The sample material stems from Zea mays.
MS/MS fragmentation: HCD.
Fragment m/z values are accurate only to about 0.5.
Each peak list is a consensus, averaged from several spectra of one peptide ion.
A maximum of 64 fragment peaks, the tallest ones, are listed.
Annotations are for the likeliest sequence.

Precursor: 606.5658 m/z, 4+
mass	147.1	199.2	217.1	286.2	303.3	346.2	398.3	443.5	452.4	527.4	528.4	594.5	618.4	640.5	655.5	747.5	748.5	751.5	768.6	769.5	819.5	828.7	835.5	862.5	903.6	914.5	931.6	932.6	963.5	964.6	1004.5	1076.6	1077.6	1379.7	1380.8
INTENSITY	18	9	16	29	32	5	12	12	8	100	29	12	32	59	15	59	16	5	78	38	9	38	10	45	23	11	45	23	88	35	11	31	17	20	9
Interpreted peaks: y1+ +K = 147.1; y2+ +R = 303.3; y5+ +SID = 618.4; y6+ +E = 747.5; y7+ +D = 862.5; y8+ +T = 963.5; y9+ +I = 1076.6; y12+ +SSE = 1379.7; y14++ +YL = 828.7; b3+ +IRQ = 398.3; b4+ +E = 527.4; b5+ +I = 640.5; b6+ +Q = 768.6; b7+ +Y = 931.6; y10-H2O++ = 594.5; y14-H2O++ = 819.5; y17-H2O++ = 1004.5; b6-NH3+ = 751.5; b7-NH3+ = 914.5; b15++ or a7+ = 903.6; b4+ isotope = 528.4; y6+ isotope = 748.5; b6+ isotope = 769.5; b7+ isotope = 932.6; y8+ isotope = 964.6; y12+ isotope = 1380.8
Putative peptide: IRQEIQYLSSEITDESIDRK (99%)
Modified residues: none; Formula: C103H171N29O38; Backbone bonds with an ion: 13 of 19